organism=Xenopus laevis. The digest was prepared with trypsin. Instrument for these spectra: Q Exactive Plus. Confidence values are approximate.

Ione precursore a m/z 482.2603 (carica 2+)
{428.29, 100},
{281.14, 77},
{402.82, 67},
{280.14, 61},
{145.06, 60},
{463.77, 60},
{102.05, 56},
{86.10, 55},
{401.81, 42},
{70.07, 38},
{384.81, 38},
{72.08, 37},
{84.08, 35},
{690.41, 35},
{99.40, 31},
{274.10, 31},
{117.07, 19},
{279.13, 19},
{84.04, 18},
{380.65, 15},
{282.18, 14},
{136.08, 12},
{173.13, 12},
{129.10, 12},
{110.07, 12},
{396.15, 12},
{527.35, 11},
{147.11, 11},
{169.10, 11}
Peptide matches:
1. SGEYVPALK [very high, 99%]
Modified residues: none | Formula: C44H70N10O14 | Precursor mass error: -1.3 ppm | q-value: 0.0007 | Residues the ladder does not order: S1-G2, P6-L8
Annotated peaks:
y1 147.11
y4 428.29
y5 527.35
y6 690.41
b2 145.06
b3 274.10
y1-H2O 129.10
a2 117.07
int PA 169.10
int PAL 282.18
imm(P) 70.07
imm(V) 72.08
imm(E-H2O) 84.04
imm(K-NH3) 84.08
imm(L/I) 86.10
imm(E) 102.05
imm(Y) 136.08